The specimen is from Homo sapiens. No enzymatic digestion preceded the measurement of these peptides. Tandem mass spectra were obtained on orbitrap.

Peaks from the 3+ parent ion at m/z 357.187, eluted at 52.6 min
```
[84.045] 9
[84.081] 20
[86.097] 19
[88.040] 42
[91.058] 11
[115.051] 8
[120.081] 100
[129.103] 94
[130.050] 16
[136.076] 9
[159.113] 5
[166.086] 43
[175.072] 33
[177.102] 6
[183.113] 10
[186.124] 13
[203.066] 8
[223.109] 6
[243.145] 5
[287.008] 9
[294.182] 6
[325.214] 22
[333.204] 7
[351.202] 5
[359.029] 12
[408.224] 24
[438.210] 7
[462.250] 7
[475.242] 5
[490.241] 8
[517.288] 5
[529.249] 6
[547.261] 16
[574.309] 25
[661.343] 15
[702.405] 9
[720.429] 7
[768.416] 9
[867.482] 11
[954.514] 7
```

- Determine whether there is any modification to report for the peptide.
  No modifications to list.

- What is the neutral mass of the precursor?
  1068.539 Da [(m/z − 1.00728) × 3].

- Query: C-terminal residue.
  Phenylalanine, F.

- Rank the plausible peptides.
  DSVRGFGGKF (99%)

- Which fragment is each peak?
  84.081  immonium K-NH3
88.040  a1
115.051  GG internal
120.081  immonium F
166.086  y1
175.072  a2
186.124  GK internal
203.066  b2
243.145  GGK internal
294.182  y2
351.202  y3
408.224  y4
768.416  y7
867.482  y8
954.514  y9

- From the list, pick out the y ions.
  y1, y2, y3, y4, y7, y8 and y9.

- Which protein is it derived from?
  Src substrate cortactin (CTTN, Q14247), residues 116 to 125.

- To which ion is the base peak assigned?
  m/z 120.081 is labelled immonium F, which refers to the immonium ion of phenylalanine.